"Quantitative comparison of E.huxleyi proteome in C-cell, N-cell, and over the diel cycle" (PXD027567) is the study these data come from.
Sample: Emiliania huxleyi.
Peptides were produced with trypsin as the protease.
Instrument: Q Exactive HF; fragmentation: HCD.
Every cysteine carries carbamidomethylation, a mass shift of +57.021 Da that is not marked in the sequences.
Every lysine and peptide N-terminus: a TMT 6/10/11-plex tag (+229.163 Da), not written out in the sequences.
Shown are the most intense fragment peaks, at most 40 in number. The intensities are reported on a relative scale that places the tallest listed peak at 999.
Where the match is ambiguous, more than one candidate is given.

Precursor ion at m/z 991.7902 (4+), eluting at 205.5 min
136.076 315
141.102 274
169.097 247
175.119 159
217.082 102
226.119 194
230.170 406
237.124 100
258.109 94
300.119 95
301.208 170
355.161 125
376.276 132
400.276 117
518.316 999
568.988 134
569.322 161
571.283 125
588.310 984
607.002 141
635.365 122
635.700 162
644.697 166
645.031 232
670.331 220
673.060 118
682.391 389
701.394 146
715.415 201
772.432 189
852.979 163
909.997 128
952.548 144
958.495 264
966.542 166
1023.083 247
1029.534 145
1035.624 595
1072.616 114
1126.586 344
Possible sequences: {"AVYKDPFRPGDNILVLTDTYTPAGEALPTNTR": 0.90}
PTMs: only the fixed ones
Elemental formula: C173[13C]8H285N43[15N]2O54
Theoretical neutral mass: 3963.1148 Da
Intensity explained: 91%
Cleavages seen: 15 of 31
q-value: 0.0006
From protein: glutamine synthetase (EHUX00137_LOCUS39436, A0A7S3X109)
Residues: 108-139
Neutral mass: 3963.132 Da
Residues the ladder does not order: Y3-D5, P6-D11, L16-T21, G24-E25, P28-T31
Ions assigned: 136.076 imm(Y), 141.102 int PA-28, 169.097 int PA, 175.119 y1, 217.082 int TD, 226.119 int PAG, 230.170 cleaved tag, 258.109 int AGE, 301.208 b1, 355.161 int PAGE, 400.276 b2, 518.316 b5(2+), 568.988 b11(3+), 569.322 b11(3+) iso1, 571.283 y5-17, 588.310 y5, 607.002 b12(3+), 644.697 b13(3+), 645.031 b13(3+) iso1, 670.331 int PFRPGD, 682.391 b14(3+), 701.394 y6, 715.415 b15(3+), 772.432 y7, 852.979 b11(2+), 909.997 b12(2+), 958.495 y9, 966.542 b13(2+), 1023.083 b14(2+), 1029.534 y10, 1035.624 b5, 1072.616 b15(2+), 1126.586 y11